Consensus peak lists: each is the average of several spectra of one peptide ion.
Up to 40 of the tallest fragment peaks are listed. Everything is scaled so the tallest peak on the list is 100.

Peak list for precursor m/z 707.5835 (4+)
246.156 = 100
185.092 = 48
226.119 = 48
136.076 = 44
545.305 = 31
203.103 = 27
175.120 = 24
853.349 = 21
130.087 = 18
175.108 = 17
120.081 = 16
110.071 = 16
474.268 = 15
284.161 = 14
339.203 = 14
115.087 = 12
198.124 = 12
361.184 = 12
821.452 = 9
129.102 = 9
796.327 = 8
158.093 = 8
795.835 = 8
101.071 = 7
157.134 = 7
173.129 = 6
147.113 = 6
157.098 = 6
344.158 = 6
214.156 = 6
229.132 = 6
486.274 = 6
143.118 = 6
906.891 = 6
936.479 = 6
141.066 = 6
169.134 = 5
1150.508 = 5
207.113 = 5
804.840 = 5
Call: TTVPQIFIDAQHIGGC[Carbamidomethyl]DDLYALDAR, carrying a potassium ion in place of a proton (+37.956 Da) at an undetermined site - highly likely, 90%
Peak assignments: y1 = 175.12, y2 = 246.16, y3 = 361.18, y4 = 474.27, y5 = 545.31, y7 = 821.45, y8 = 936.48, y16 2+ = 906.89, b2 = 203.10, y1-NH3 = 158.09, y2-NH3 = 229.13, y3-NH3 = 344.16, b2-H2O = 185.09, b3-H2O = 284.16, a2 = 175.11, internal PQ-CO = 198.12, internal PQ = 226.12, internal PQI = 339.20, internal PQIF = 486.27, immonium Q = 101.07, immonium H = 110.07, immonium F = 120.08, immonium Y = 136.08

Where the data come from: This one is from Escherichia coli. Method used for fragmentation: HCD.